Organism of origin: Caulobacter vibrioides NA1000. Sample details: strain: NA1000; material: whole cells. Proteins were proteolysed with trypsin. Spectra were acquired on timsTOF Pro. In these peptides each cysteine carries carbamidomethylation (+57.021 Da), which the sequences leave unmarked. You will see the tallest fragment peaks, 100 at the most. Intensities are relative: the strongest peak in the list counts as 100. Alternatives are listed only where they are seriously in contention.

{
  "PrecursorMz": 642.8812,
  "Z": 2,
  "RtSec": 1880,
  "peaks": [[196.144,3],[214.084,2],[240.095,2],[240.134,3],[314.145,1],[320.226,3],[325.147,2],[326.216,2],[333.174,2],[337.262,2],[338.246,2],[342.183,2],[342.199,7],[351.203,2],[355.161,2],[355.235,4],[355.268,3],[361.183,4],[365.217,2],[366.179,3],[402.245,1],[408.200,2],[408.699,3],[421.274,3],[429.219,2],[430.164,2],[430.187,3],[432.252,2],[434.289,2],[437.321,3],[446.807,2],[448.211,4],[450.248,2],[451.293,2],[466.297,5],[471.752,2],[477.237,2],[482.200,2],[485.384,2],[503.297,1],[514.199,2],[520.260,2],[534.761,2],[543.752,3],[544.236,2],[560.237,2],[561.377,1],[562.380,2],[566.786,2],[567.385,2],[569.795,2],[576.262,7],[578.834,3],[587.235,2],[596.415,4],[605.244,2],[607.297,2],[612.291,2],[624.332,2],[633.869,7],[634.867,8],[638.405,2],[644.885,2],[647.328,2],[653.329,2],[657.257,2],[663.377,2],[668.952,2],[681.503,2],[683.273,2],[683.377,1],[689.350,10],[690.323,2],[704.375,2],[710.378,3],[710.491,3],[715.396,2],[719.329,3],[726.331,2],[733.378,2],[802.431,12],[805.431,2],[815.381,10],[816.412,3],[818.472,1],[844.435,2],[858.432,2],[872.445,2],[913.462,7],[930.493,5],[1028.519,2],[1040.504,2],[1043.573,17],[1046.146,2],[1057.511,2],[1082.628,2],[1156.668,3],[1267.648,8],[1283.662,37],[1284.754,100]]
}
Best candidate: KILQILQEDGK
Estimated confidence: 0.99
Runners-up: none found
Elemental formula: C57H101N15O18; Calculated mass: 1283.7449 Da; Precursor mass error: +2.3 ppm; Cleavages seen: 7 of 10; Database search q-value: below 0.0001; From protein: AsnC-family transcriptional regulator (CCNA_02618, A0A0H3C9J5); Residues: 9-19; Organism: Caulobacter vibrioides; Stretches of unproven order: E8-K11
Interpreted peaks: 1284.75 = p, 1043.57 = y9, 802.43 = y7, 689.35 = y6, 576.26 = y5, 913.46 = y8-NH3, 633.87 = p-H2O(2+), 466.30 = b4-NH3, 930.49 = y8, 596.42 = b5, 355.24 = int(ILQ), 448.21 = y4, 430.19 = y4-H2O, 578.83 = y10(2+), 355.27 = b3, 1156.67 = y10, 337.26 = b3-H2O, 338.25 = b3-NH3